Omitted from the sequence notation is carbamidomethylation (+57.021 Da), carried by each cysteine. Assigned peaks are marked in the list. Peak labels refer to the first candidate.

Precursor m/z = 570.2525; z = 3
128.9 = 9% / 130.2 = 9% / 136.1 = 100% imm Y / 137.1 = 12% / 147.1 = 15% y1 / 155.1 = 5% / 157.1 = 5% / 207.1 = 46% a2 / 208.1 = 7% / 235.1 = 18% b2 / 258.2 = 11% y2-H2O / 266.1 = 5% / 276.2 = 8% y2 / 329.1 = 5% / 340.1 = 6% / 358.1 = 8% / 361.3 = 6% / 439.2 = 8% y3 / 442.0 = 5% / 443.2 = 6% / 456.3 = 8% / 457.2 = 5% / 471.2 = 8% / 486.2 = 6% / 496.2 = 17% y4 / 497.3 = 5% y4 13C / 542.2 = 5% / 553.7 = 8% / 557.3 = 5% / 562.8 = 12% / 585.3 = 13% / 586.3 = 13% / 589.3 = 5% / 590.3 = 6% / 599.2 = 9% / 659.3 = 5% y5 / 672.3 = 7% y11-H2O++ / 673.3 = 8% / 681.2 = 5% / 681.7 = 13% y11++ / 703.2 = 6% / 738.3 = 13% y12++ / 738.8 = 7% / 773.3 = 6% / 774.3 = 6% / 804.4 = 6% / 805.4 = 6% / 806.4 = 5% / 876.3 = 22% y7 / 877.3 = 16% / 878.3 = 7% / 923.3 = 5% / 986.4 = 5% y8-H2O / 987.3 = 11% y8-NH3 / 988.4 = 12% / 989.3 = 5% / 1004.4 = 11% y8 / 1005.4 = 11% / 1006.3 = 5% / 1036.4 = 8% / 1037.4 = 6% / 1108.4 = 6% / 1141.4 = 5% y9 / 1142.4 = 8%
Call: YALGYHQGCYGYEK
Posterior probability: 0.99
Mods: only the fixed ones
Elemental formula: C78H105N19O23S
Error: +0.3 ppm
Share of listed intensity explained: 49%
Bonds covered: 10 of 13
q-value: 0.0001
Measured neutral mass: 1707.736 Da
Order taken from the database: Y1-A2, G4-Y5, G8-C9

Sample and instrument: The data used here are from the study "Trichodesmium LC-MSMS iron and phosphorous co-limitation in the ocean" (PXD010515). Sampled organism(s): Trichodesmium erythraeum IMS101. Protease: trypsin. The measurements were made on Orbitrap Fusion. Low-resolution MS/MS; allow 0.5 m/z on fragment masses.